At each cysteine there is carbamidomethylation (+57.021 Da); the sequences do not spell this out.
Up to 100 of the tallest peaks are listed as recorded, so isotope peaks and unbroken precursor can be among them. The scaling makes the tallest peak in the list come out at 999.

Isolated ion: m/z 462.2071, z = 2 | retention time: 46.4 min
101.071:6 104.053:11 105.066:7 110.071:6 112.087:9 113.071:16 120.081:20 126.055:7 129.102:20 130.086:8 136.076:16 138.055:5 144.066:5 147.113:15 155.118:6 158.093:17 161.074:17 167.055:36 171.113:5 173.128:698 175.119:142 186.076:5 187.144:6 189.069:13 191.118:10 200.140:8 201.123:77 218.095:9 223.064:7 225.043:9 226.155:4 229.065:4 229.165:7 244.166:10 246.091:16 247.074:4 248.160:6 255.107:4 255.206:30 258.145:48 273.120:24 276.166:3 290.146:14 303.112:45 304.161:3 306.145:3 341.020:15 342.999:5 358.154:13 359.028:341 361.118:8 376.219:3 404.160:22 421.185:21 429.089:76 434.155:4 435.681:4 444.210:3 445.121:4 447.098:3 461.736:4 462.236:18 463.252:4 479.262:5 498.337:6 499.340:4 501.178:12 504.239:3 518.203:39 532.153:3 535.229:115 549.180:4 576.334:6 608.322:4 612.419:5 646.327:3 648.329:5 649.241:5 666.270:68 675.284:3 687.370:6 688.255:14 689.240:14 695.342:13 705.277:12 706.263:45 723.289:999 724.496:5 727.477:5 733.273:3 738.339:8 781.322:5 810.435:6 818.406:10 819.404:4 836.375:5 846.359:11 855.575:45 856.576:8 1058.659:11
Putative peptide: SIGMNMDR
How sure: almost certain, 99%
Formula: C35H62N12O13S2
Matched intensity: 71%
From protein: Cytochrome c oxidase subunit 1 (COI, A0A0G3ZI73)
Residues: 157-164
Peak annotations: 175.119 y1; 290.146 y2; 421.185 y3; 535.229 y4; 666.270 y5; 723.289 y6; 836.375 y7; 201.123 b2; 258.145 b3; 158.093 y1-NH3; 273.120 y2-NH3; 404.160 y3-NH3; 518.203 y4-NH3; 649.241 y5-NH3; 705.277 y6-H2O; 706.263 y6-NH3; 173.128 a2; 161.074 GM-CO internal; 171.113 IG internal; 189.069 GM internal; 218.095 MN-CO internal; 246.091 MN internal; 247.074 MD internal; 303.112 GMN internal; 361.118 NMD internal; 434.155 GMNM internal; 104.053 imm M; 112.087 imm R-NH3

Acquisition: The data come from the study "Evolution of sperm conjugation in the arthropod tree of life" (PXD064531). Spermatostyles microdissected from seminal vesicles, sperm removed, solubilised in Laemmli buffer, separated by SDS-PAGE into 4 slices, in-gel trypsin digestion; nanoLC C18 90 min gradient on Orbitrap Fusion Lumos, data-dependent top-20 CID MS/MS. Experimental condition: organism: Lepyronia quadrangularis; material: spermatostyles (pooled from several males); extract: SDS-PAGE gel slice, in-gel tryptic digest; fraction: gel slice 3. Protein digestion was performed with trypsin. Acquired on Orbitrap Fusion Lumos.